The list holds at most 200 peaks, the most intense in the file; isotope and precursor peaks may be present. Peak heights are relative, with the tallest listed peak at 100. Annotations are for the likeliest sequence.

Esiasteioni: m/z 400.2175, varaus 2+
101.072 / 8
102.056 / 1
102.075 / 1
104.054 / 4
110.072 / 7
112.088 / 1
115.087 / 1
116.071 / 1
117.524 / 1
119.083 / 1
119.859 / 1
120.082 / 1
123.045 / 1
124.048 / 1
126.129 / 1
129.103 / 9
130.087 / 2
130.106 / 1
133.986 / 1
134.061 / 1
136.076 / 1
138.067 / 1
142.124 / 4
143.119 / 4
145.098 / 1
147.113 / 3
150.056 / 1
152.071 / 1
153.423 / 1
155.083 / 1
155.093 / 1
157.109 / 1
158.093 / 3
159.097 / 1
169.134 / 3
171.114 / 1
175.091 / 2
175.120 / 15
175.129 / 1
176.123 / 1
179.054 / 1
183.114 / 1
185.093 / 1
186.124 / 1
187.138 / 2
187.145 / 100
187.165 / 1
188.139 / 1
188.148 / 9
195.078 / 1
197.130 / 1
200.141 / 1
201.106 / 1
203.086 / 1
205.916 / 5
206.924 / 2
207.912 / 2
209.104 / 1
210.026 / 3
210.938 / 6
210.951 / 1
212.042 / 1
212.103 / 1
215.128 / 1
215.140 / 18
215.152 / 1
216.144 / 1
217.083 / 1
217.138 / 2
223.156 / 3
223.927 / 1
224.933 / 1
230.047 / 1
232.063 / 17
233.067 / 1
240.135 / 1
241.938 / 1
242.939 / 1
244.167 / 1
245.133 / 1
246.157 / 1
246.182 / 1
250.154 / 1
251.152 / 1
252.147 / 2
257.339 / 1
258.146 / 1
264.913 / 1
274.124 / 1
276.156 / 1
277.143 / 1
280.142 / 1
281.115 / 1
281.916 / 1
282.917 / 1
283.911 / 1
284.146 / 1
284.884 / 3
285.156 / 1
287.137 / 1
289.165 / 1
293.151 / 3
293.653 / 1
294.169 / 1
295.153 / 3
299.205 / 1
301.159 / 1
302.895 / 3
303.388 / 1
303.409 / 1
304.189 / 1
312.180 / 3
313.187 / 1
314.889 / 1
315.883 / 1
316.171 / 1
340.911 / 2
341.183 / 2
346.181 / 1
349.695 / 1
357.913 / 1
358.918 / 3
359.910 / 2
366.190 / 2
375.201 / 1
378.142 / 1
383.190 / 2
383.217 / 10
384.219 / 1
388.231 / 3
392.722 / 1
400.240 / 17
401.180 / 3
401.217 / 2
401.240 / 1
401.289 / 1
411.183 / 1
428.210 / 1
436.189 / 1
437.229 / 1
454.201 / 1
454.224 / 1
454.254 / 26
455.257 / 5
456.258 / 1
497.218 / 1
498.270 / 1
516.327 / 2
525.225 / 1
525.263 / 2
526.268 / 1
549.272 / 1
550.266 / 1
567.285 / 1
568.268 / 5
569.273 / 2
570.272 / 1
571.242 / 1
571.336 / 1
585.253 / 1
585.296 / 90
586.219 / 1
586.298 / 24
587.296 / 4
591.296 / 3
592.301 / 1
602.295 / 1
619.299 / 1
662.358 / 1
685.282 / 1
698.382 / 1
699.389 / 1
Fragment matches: a2 187.145; y5 585.296; y4 454.254; y5 13C 586.298; b2 215.140; y1 175.120; y3 383.217; a2 13C 188.148; imm. H 110.072; y5-NH3 568.268; y4 13C 455.257; imm. M 104.054; y1-NH3 158.093; y5++ 293.151; y2 312.180; y2-NH3 295.153; y6-NH3++ 341.183; internal MA-CO 175.091; internal IM-CO 217.138; y5-NH3 13C 569.273; y3-NH3 366.190; y4-NH3 437.229; b2-H2O 197.130; internal MA 203.086; b3 346.181; y6 698.382; internal MAAH 411.183; b2 13C 216.144; y3 13C 384.219; internal AH 209.104; y6 13C 699.389; y1 13C 176.123; internal IM 245.133; internal AAH 280.142; internal MAA 274.124; imm. R-NH3 112.088; y1-NH3 13C 159.097; y6++ 349.695; y2-H2O 294.169; y4 13C2 456.258; y5++ 13C 293.653; y5-NH3 13C2 570.272; internal IMA 316.171; y1-H2O 157.109
Interpretation: TIMAAHR (99%)
Explained intensity: 65%
Bond coverage: 6 of 6
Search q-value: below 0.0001
Stretches of unproven order: none

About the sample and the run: The sample was obtained from Drosophila melanogaster. The study maps mitochondrial protein methylation in Drosophila larvae using stable isotope labelling of amino acids in flies (methyl-SILAF) on holidic food. These runs appear to test whether folate species contribute methyl groups to proteins: larvae were fed heavy-labelled serine and total lysates were compared with a background run. Digestion of the proteins employed trypsin. Fragmentation mode: HCD.